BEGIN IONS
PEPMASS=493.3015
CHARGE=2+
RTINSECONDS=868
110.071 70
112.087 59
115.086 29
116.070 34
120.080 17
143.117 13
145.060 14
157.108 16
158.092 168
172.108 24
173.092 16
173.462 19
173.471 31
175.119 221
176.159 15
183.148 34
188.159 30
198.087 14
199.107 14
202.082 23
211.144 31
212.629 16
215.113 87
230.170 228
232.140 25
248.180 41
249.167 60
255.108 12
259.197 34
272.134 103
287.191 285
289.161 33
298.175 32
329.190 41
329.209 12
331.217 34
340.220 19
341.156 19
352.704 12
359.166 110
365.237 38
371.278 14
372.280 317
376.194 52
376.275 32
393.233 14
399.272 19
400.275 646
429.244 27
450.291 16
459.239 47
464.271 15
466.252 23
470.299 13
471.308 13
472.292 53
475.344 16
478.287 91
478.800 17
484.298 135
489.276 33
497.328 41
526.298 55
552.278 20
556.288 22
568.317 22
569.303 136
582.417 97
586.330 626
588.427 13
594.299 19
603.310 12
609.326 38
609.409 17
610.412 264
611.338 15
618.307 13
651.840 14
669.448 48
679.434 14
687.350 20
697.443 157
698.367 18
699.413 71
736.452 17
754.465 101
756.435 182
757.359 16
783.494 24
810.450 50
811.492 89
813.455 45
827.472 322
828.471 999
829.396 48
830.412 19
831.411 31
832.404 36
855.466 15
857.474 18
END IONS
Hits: {"(tmt)-GIPLSGGR": "secure"}
Formula: C40[13C]4H77N12[15N]O12; Calculated monoisotopic mass: 984.5919 Da; Mass error: -3.5 ppm; Backbone bonds with an ion: 7 of 7; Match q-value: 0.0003; Organism: Chaetomium thermophilum; Precursor neutral mass: 984.588 Da
Peak labels: 175.119: y1; 232.140: y2; 289.161: y3; 376.194: y4; 489.276: y5; 586.330: y6; 699.413: y7; 287.191: b1; 400.275: b2; 497.328: b3; 610.412: b4; 697.443: b5; 754.465: b6; 811.492: b7; 157.108: y1-18; 158.092: y1-17; 215.113: y2-17; 272.134: y3-17; 359.166: y4-17; 568.317: y6-18; 569.303: y6-17; 679.434: b5-18; 736.452: b6-18; 259.197: a1; 372.280: a2; 582.417: a4; 669.448: a5; 783.494: a7; 484.298: parent-18^2; 145.060: int. SG; 183.148: int. IP-28; 202.082: int. SGG; 211.144: int. IP; 298.175: int. PLS; 112.087: imm R-17; 230.170: tag ion

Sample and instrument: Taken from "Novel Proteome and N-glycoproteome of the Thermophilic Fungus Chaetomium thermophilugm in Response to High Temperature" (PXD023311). Organism: Thermochaetoides thermophila. Sample conditions: strain: CGMCC 3.17990; material: mycelium; medium: CCM medium; time: 3 days growth; temperature: 30, 50 and 55 °C mixed in one TMT set; fraction: 6. Cleavage enzyme: trypsin. Which instrument and fragmentation? Q Exactive Plus and HCD.